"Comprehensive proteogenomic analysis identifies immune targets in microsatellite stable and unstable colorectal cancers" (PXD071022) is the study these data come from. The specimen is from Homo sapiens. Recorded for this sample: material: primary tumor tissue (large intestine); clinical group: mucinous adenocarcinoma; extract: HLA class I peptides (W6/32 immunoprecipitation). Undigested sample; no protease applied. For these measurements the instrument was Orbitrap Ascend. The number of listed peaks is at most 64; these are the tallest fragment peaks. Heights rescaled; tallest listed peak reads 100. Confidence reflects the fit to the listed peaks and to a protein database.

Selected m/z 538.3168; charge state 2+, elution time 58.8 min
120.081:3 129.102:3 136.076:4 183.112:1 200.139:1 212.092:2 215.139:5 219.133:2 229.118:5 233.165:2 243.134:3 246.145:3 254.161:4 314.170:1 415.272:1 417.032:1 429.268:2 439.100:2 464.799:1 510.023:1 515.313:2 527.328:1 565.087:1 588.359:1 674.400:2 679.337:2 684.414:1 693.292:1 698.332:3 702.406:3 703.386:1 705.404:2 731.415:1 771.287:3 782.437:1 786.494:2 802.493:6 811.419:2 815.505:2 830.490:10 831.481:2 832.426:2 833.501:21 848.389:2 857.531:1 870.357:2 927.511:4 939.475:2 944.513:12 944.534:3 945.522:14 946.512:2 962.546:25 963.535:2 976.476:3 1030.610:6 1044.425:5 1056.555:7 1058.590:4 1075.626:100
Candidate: IEKRFGVNI, probability 0.99
PTMs: none | Calculated mass: 1074.6186 Da | Intensity explained: 67% | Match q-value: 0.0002 | Protein: E3 ubiquitin-protein ligase DTX3L (DTX3L, Q8TDB6) | Species: Homo sapiens
Fragment matches: 120.08 = immonium F; 215.14 = a2; 229.12 = y2-NH3; 243.13 = b2; 246.15 = y2; 527.33 = b4; 674.40 = b5; 705.40 = y6; 731.42 = b6; 802.49 = a7; 830.49 = b7; 833.50 = y7; 927.51 = b8-NH3; 944.53 = b8; 945.52 = y8-NH3; 962.55 = y8; 1075.63 = prec